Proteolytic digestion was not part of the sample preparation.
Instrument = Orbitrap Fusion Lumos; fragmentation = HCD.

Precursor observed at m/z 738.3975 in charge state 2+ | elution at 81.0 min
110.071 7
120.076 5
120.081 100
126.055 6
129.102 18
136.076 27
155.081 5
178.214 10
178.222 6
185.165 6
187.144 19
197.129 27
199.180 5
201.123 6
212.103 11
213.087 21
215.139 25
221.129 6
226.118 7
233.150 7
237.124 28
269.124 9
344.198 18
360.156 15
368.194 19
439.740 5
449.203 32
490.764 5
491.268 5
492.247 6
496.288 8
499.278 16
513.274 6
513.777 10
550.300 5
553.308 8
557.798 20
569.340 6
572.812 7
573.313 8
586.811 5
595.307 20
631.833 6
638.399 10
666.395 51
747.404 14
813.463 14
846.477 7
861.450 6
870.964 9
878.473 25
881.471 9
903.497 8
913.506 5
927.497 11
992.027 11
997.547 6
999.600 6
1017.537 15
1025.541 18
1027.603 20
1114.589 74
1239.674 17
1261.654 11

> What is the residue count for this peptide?
It has 14 residues.

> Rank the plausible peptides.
{"LTFPNGVKGLPDFA": "99%"}

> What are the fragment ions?
F immonium 120.081, a2 187.144, b2-H2O 197.129, internal-PN 212.103, internal-PD 213.087, b2 215.139, y2 237.124, internal-PNG 269.124, b3-H2O 344.198, internal-PDF 360.156, internal-PNGV 368.194, y4 449.203, internal-PNGVK 496.288, internal-PNGVKG 553.308, y11^2+ 557.798, y7 747.404, y8 846.477, y9 903.497, a10 999.600, y10 1017.537, b10 1027.603, y11 1114.589, b12 1239.674, y12 1261.654

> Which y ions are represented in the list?
y2, y4, y7, y8, y9, y10, y11 and y12.

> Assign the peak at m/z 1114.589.
The peak at m/z 1114.589 is assigned to y11, which represents the last 11 residues (PNGVKGLPDFA), charge 1+.